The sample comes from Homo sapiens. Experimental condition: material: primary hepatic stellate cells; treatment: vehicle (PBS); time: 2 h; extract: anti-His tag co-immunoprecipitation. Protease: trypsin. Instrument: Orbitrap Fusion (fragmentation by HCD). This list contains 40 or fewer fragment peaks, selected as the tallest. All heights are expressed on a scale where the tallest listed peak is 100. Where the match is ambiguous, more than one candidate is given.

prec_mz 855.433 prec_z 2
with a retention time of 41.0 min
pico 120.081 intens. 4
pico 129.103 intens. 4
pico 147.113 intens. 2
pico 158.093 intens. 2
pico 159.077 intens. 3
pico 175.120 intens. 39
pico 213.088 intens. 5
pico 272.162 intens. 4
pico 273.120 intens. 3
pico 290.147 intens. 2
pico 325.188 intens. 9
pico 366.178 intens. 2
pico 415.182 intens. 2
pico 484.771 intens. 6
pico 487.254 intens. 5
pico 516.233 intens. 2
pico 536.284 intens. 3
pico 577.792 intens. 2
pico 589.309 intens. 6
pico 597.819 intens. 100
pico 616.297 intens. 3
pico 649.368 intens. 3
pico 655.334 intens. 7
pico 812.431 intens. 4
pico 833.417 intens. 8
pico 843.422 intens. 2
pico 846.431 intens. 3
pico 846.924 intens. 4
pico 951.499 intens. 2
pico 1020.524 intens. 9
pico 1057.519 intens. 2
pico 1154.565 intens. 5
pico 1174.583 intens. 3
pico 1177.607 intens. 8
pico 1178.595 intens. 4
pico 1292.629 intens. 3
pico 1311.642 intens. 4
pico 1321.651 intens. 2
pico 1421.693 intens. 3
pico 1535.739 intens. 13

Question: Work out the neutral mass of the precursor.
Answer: It comes to 1708.851 Da, via (m/z − 1.00728) × 2.

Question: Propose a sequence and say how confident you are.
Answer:
#1 TGLEDPERYLFVDR (0.99)

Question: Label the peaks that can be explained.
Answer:
* 175.120 = y1 +R
* 290.147 = y2 +D
* 536.284 = y4 +FV
* 649.368 = y5 +L
* 812.431 = y6 +Y
* 484.771 = y7^2+ +R
* 597.819 = y9^2+ +PE
* 655.334 = y10^2+ +D
* 159.077 = b2 +TG
* 272.162 = b3 +L
* 516.233 = b5 +ED
* 1174.583 = b10
* 1321.651 = b11 +F
* 1535.739 = b13 +VD
* 158.093 = y1-NH3
* 273.120 = y2-NH3
* 951.499 = y7-NH3
* 1177.607 = y9-NH3
* 589.309 = y9-NH3^2+
* 1292.629 = y10-NH3
* 846.431 = parent-H2O^2+
* 846.924 = parent-NH3^2+
* 213.088 = int(DP)
* 415.182 = int(GLED)
* 120.081 = immonium F

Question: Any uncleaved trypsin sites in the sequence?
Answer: 1 found, after R8.